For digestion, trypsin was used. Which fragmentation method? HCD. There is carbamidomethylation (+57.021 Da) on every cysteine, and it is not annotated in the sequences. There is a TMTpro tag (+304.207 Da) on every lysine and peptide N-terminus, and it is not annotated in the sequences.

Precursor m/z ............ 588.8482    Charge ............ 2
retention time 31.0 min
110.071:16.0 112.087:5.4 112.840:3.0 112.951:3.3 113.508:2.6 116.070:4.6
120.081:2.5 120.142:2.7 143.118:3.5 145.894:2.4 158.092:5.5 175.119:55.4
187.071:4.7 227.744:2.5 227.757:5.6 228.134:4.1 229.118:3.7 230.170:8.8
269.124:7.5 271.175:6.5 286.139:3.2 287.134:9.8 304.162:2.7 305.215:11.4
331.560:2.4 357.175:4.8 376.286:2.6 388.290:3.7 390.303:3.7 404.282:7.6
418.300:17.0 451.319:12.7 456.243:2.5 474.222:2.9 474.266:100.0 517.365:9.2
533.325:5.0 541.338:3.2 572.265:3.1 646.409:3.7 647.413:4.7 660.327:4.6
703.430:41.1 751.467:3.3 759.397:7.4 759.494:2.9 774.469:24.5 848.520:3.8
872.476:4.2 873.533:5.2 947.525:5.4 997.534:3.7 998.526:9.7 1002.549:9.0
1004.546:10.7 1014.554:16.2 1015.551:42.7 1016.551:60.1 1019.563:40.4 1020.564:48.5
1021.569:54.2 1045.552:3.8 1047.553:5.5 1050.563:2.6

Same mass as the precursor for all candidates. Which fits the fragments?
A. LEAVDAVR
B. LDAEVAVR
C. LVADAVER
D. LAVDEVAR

C, that is, LVADAVER.

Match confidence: 0.98
Annotated peaks:
- 112.09: imm R-NH3
- 158.09: y1-NH3
- 175.12: y1
- 286.14: internal VAD
- 287.13: y2-NH3
- 304.16: y2
- 305.22: tag ion
- 357.18: internal VADA
- 390.30: a1
- 418.30: b1
- 474.27: y4
- 517.37: b2
- 572.27: y5-NH3
- 660.33: y6
- 703.43: b4
- 759.40: y7
- 774.47: b5
- 873.53: b6